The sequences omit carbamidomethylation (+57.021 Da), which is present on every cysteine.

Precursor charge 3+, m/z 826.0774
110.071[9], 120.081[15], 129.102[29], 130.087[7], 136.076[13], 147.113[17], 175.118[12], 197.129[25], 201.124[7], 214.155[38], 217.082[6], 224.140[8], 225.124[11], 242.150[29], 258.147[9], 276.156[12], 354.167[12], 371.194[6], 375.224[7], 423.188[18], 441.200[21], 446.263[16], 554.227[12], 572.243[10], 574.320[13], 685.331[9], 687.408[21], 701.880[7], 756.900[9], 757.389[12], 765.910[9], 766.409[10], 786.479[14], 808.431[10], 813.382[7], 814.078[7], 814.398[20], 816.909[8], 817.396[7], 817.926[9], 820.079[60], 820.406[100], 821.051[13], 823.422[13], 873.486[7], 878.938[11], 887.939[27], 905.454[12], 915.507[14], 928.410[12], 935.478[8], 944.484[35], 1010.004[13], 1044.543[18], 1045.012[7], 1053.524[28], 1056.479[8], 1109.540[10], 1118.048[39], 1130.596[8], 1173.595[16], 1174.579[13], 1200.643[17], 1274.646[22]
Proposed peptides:
1. QLESMLEDQKTEEEVIQAVEK (very strong)
Modified residues: none; Formula: C104H174N26O41S; Calculated mass: 2475.2051 Da; Mass error: +2.1 ppm; Intensity explained: 80%; Cleavages seen: 20 of 20; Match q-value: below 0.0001; Order not fixed by the main ion series: none
Peak labels: 129.10 = y1-H2O+, 130.09 = y1-NH3+, 147.11 = y1+, 214.16 = a2+, 217.08 = internal ES, 224.14 = b2-H2O+, 225.12 = b2-NH3+, 242.15 = b2+, 258.15 = y2-H2O+, 276.16 = y2+, 354.17 = b3-NH3+, 371.19 = b3+, 375.22 = y3+, 441.20 = b4-NH3+, 446.26 = y4+, 572.24 = b5-NH3+, 574.32 = y5+, 685.33 = b6-NH3+, 687.41 = y6+, 701.88 = y12++, 756.90 = y13-H2O++, 757.39 = y13-NH3++, 765.91 = y13++, 766.41 = y13++ M+1, 786.48 = y7+, 813.38 = b7-H2O+, 814.40 = y14-H2O++, 820.08 = parent-H2O+++, 820.41 = parent-NH3+++, 823.42 = y14++, 878.94 = y15-H2O++, 887.94 = y15++, 915.51 = y8+, 928.41 = b8-H2O+, 935.48 = y16-H2O++, 944.48 = y16++, 1010.00 = y17++, 1044.54 = y9+, 1045.01 = y18-NH3++, 1053.52 = y18++, 1056.48 = b9-H2O+, 1109.54 = y19-NH3++, 1118.05 = y19++, 1173.60 = y10+, 1174.58 = y20++, 1274.65 = y11+

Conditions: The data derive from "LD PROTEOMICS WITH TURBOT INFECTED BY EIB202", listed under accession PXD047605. Sample species: Scophthalmus maximus. Conditions of this sample: material: liver lipid droplets; time: 48 hours post-injection; treatment: PBS injection (control). Enzyme: trypsin. Fragmentation by HCD; spectra measured on Q Exactive HF.